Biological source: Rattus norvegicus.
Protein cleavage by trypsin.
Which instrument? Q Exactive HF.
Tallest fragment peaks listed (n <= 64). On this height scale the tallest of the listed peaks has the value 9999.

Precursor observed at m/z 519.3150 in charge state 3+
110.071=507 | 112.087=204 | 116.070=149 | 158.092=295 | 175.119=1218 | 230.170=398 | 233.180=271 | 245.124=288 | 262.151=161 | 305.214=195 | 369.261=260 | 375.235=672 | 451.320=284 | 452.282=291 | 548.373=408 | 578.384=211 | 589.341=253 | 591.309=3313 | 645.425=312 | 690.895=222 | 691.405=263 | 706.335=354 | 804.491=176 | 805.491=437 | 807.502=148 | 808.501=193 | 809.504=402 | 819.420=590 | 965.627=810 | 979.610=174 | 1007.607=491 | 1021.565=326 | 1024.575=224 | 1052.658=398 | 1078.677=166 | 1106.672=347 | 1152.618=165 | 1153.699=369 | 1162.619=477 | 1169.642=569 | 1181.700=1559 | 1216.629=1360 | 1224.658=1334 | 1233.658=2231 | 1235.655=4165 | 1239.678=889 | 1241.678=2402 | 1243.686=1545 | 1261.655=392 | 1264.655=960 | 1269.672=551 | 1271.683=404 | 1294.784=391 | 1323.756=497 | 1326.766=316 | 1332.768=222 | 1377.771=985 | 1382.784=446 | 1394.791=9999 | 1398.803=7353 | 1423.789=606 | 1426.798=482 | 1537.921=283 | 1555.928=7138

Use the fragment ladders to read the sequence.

Precursor neutral mass is 1554.923 Da (m/z 519.3150, charge state 3+).

y series, reading in from the C-terminus, initial value water plus a proton (19.018):
y1 175.119: +156.101 = R
y2 262.151: +87.032 = S
y3 375.235: +113.084 = L/I
y5 591.309: +216.074 = a mass that would fit D + T, or E + S
y6 706.335: +115.026 = D
y7 819.420: +113.085 = L/I
Gap from the last y ion to MH+: 736.51 = K(+304.21) with the terminal +304.21

Stepping through the b ions from the N-terminus, beginning from a proton (1.007):
b? 965.627: +964.620 = a gap of unknown composition
b? 1052.658: +87.031 = S
b? 1181.700: +129.042 = E
b? 1294.784: +113.084 = L/I
Last b ion to MH+ minus water: 243.14 = a mass that would fit R + S

(+304.21)-K(+304.21)LDSELSR, calculated mass 1554.923 Da, is the peptide that was matched. Caveat: nothing in these steps tells L from I.

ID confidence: very high, 99%
What each peak is: 112.087 immonium R-NH3; 158.092 y1-NH3; 175.119 y1; 245.124 y2-NH3; 262.151 y2; 305.214 intact tag; 369.261 b1++; 375.235 y3; 591.309 y5; 706.335 y6; 819.420 y7; 965.627 b3; 1052.658 b4; 1153.699 a5; 1181.700 b5; 1294.784 b6; 1555.928 precursor